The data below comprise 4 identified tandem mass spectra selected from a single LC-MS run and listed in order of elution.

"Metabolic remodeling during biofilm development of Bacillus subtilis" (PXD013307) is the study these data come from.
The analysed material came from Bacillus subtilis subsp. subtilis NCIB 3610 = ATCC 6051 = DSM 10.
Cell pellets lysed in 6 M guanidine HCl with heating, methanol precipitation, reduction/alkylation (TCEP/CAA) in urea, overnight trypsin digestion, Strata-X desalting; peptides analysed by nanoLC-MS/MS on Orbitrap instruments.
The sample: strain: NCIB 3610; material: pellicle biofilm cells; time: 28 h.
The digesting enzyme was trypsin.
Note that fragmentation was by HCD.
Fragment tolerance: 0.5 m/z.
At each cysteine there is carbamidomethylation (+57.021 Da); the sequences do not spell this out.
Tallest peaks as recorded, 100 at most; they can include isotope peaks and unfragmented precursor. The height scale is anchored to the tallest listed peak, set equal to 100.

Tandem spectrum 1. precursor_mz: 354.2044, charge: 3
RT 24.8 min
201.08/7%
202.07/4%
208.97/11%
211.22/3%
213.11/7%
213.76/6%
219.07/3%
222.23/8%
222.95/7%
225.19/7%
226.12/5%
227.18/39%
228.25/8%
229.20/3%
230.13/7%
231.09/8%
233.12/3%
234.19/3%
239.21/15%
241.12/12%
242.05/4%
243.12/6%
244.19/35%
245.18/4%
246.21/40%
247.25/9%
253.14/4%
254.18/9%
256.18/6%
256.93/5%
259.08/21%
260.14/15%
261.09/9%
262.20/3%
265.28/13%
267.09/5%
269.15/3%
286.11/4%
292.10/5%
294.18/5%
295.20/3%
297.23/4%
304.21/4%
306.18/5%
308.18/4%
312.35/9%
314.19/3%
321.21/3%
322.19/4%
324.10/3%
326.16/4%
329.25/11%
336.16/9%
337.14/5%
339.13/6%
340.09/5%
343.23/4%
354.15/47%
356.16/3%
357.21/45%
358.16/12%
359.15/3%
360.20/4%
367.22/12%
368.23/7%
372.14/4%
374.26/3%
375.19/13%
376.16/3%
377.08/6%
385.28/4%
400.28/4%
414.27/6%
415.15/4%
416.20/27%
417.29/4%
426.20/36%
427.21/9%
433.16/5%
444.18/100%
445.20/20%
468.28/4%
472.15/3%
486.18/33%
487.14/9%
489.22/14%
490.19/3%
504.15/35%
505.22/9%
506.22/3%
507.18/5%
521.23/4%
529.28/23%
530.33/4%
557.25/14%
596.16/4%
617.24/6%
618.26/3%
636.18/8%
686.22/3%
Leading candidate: SRISIEEVK
Confidence: confident, 99%
Molecular formula: C45H81N13O16
Monoisotopic mass: 1059.5924 Da
Precursor error: -1.0 ppm
Residues whose order the peaks leave open: S1-R2, V8-K9
Labelled peaks: b4 (444.18); b3 (357.21); y2 (246.21); b2 (244.19); y4 (504.15); b4 M+1 (445.20); b5 (557.25); y3 (375.19); b3 M+1 (358.16); a3 (329.25); y4 M+1 (505.22); y5 (617.24); y3 M+1 (376.16); y5 M+1 (618.26)

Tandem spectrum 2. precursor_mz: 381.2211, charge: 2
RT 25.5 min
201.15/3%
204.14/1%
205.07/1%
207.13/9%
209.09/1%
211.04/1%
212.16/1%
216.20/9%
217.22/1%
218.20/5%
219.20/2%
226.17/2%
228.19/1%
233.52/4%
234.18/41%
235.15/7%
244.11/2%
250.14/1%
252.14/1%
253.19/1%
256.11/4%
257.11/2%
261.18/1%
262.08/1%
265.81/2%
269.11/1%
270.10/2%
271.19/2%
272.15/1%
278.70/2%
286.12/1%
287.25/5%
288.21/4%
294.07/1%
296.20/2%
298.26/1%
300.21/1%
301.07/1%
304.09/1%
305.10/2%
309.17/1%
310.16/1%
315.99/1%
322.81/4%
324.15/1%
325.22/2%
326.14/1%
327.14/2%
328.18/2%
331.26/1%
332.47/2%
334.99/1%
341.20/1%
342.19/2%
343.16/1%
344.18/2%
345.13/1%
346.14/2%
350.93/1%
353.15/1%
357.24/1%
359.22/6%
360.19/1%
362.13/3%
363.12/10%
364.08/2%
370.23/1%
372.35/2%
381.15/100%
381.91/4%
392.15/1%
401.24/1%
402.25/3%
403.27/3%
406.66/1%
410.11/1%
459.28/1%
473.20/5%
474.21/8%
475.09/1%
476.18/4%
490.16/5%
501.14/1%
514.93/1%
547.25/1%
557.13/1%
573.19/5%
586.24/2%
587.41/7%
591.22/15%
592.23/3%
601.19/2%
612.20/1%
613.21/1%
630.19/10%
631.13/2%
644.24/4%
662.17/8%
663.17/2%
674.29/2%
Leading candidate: VATMALR
Confidence: confident, 99%
Molecular formula: C32H60N10O9S
Monoisotopic mass: 760.4265 Da
Precursor error: +1.4 ppm
Residues whose order the peaks leave open: none
Labelled peaks: y5 (591.22); y6 (662.17); b5 (474.21); b6 (587.41); y3 (359.22); y4-17 (473.20); y4 (490.16); b4 (403.27); y5 M+1 (592.23); y6 M+1 (663.17); y3 M+1 (360.19); b5 M+1 (475.09)

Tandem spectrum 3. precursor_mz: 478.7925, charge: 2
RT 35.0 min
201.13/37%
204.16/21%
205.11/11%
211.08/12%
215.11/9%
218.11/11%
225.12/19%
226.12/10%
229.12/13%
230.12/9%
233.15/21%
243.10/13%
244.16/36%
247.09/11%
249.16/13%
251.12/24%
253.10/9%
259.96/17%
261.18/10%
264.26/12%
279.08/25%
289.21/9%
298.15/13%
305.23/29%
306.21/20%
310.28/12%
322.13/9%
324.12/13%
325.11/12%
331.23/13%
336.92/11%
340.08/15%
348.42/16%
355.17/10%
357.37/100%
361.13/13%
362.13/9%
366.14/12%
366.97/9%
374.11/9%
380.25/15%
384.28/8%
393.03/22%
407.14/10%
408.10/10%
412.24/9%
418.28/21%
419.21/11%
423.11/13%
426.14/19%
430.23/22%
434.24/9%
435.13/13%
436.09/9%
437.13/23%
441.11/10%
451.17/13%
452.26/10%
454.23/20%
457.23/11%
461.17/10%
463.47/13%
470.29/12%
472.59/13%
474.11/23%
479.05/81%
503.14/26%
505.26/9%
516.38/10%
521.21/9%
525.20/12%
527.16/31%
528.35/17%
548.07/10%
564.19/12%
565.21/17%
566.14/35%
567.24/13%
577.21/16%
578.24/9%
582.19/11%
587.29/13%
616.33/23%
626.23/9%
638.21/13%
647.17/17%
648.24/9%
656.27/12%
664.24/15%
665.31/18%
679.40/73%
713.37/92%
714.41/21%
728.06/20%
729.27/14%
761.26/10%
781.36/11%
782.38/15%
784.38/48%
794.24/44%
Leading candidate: TAAPLSGVIK
Confidence: confident, 98%
Molecular formula: C43H77N11O13
Monoisotopic mass: 955.5702 Da
Precursor error: +0.2 ppm
Residues whose order the peaks leave open: T1-A2, S6-K10
Labelled peaks: y7^2+ (357.37); y7 (713.37); b8-18 (679.40); y8 (784.38); b3 (244.16); y6 (616.33); y7 M+1 (714.41); b5 (454.23)

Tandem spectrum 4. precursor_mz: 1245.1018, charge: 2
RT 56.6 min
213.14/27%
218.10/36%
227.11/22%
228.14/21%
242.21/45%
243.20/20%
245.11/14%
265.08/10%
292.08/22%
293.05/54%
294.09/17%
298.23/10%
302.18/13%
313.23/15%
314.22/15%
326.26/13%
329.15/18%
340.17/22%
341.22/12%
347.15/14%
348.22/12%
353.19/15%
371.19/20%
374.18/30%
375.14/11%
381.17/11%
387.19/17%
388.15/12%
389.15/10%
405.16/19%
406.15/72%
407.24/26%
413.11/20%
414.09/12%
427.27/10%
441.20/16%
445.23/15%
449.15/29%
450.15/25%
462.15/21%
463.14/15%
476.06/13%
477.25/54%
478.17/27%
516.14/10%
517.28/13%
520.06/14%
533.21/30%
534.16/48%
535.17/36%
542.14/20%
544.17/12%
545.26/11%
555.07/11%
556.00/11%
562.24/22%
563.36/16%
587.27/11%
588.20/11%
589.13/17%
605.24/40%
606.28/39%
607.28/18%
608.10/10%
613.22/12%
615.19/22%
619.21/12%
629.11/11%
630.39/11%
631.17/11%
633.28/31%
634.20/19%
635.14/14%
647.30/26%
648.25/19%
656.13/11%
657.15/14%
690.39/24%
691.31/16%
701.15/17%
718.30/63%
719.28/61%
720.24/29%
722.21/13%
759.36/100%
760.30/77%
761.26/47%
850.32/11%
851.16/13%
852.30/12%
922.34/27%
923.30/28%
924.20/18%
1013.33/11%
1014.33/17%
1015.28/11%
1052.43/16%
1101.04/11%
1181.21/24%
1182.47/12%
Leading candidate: LKYELAPFEAFEEYPEWEAK
Confidence: confident, 99%
Molecular formula: C120H165N23O35
Monoisotopic mass: 2488.1838 Da
Precursor error: +2.1 ppm
Residues whose order the peaks leave open: L1-K2, P7-E13, P15-E16, A19-K20
Labelled peaks: y6 (759.36); b6 (718.30); b4 (534.16); b2 (242.21); y2 (218.10); y4 (533.21); y7 (922.34); b5 (647.30); a6 (690.39); b3 (405.16); y3-18 (329.15); b3-18 (387.19); y3 (347.15); b4-17 (517.28); y4-17 or b4-18 (516.14)